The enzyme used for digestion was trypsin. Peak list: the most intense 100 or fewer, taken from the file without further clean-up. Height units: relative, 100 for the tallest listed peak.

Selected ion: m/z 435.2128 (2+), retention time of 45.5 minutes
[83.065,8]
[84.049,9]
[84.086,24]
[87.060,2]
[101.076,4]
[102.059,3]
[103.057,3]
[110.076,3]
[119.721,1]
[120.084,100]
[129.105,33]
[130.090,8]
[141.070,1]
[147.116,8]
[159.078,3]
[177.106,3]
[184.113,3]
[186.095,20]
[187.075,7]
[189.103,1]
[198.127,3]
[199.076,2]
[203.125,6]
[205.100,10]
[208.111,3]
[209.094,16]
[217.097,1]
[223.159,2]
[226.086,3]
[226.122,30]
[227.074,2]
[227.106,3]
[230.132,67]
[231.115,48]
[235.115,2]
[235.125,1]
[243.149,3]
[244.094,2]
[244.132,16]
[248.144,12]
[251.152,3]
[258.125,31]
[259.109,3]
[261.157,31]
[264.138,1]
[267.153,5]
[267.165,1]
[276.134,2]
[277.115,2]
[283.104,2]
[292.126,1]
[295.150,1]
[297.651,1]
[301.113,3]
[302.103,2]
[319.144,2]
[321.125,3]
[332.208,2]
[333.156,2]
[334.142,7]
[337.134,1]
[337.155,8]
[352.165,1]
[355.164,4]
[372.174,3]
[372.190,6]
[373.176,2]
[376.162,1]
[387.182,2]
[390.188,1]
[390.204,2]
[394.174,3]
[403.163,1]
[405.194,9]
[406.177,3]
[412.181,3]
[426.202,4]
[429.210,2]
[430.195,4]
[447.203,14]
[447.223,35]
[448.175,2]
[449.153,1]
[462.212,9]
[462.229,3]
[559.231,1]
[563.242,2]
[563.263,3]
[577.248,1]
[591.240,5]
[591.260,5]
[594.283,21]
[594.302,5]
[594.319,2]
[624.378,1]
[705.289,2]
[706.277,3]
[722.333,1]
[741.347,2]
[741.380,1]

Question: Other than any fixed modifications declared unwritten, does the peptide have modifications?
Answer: No, none to report.

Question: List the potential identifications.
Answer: QFFGENK (very high)

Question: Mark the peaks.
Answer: 147.116 = y1, 261.157 = y2, 390.204 = y3, 447.223 = y4, 594.283 = y5, 297.651 = y5++, 741.347 = y6, 276.134 = b2, 244.132 = y2-NH3, 372.190 = y3-H2O, 429.210 = y4-H2O, 430.195 = y4-NH3, 258.125 = b2-H2O, 259.109 = b2-NH3, 405.194 = b3-H2O, 406.177 = b3-NH3, 462.212 = b4-H2O, 591.260 = b5-H2O, 705.289 = b6-H2O, 706.277 = b6-NH3, 248.144 = a2, 426.202 = precursor-H2O++, 283.104 = int. GEN-H2O, 301.113 = int. GEN, 334.142 = int. FGE, 352.165 = int. FFG, 120.084 = imm(F)

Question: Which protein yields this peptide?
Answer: Membrane protein (AA977_00140, A0A1A9HDM4, Helicobacter pylori), residues 541 to 547; it is shared, with other genes numbering 33.

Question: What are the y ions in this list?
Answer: y1, y2, y3, y4, y5 and y6.